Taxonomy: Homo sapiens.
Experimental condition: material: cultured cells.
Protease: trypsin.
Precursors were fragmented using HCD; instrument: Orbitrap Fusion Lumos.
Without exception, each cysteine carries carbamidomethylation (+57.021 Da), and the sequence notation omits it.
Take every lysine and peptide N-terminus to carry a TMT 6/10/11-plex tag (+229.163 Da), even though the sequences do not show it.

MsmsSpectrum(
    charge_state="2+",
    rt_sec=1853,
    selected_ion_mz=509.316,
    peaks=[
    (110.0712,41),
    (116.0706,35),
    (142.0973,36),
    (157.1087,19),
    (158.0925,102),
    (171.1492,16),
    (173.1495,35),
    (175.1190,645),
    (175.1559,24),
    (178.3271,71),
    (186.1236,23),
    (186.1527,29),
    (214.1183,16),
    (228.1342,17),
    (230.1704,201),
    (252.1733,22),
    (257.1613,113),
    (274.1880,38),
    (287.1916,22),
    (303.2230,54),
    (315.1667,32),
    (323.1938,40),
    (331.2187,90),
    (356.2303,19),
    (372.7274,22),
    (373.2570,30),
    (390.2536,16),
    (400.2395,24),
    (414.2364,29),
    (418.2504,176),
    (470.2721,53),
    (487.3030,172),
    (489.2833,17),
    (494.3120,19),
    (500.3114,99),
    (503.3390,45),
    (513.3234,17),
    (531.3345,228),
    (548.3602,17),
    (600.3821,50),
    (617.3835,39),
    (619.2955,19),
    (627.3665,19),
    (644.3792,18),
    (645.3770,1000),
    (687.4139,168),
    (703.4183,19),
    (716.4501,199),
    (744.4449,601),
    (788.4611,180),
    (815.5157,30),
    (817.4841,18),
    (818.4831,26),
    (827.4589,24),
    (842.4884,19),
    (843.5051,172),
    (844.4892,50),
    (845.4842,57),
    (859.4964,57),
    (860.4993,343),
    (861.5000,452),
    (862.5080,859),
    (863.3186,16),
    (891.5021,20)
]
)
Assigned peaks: 175.1190 (y1 +R), 274.1880 (y2 +V), 373.2570 (y3 +V), 487.3030 (y4 +N), 600.3821 (y5 +I), 687.4139 (y6 +S), 331.2187 (b1 +T), 418.2504 (b2 +S), 531.3345 (b3 +I), 645.3770 (b4 +N), 744.4449 (b5 +V), 843.5051 (b6 +V), 157.1087 (y1-H2O), 158.0925 (y1-NH3), 257.1613 (y2-NH3), 356.2303 (y3-NH3), 470.2721 (y4-NH3), 400.2395 (b2-H2O), 513.3234 (b3-H2O), 627.3665 (b4-H2O), 303.2230 (a1), 390.2536 (a2), 503.3390 (a3), 617.3835 (a4), 716.4501 (a5), 815.5157 (a6), 500.3114 (p-H2O 2+), 186.1236 (internal-NV-CO), 214.1183 (internal-NV), 228.1342 (internal-IN), 315.1667 (internal-SIN), 414.2364 (internal-SINV), 230.1704 (intact tag)
Best candidate: TSINVVR
Assignment confidence: 95%
Not ruled out: -
Explained intensity: 63% | Cleavages seen: 6 of 6 | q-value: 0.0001 | Observed mass: 1016.617 Da